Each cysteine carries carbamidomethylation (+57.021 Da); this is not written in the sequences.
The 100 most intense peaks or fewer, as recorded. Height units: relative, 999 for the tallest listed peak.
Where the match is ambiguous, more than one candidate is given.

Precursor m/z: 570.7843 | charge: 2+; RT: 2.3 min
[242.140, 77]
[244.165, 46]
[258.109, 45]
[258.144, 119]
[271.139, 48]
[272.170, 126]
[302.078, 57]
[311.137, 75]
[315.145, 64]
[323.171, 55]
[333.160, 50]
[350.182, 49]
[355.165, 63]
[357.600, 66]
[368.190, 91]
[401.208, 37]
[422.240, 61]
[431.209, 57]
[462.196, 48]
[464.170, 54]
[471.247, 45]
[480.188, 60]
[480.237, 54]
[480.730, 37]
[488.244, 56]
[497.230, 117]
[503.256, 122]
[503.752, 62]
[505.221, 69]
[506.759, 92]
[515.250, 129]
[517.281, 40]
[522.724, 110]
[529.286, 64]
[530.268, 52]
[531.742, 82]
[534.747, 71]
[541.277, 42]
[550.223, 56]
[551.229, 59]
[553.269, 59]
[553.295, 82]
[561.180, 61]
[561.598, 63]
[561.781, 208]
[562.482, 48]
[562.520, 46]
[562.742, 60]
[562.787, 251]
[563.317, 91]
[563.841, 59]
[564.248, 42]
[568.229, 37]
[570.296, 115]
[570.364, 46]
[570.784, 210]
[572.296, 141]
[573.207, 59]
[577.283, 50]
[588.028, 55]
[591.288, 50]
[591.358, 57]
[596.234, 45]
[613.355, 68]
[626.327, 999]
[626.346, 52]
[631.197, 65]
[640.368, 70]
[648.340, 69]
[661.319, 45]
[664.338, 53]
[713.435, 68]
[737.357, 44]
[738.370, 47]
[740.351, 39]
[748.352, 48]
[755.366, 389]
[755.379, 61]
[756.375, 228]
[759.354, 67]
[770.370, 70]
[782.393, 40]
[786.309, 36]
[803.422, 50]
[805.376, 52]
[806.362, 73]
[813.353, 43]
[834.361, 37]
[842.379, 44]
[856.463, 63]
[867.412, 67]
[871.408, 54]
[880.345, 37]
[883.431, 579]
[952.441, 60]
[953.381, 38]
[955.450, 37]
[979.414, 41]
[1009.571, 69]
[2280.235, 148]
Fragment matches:
y(2) +PR 272.170
y(3) +E 401.208
y(5) +PQ 626.327
y(6) +E 755.366
y(7) +Q 883.431
b(2) +EK 258.144
b(4) +QE 515.250
b(6) +PQ 740.351
y(6)-18 737.357
b(3)-18 368.190
b(4)-18 497.230
p-18(2+) 561.781
p(2+) 570.784
y(6) M+1 756.375
First choice: EKQEPQEPR - 0.98
Modified residues: none | Chemical formula: C47H77N15O18 | Theoretical neutral mass: 1139.5571 Da | Precursor mass error: -2.7 ppm | Matched intensity: 38% | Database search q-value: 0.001

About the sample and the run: organism=Adineta vaga. Sample conditions: material: whole animal soluble protein extract. Digestion: trypsin. The measurements were made on timsTOF Pro.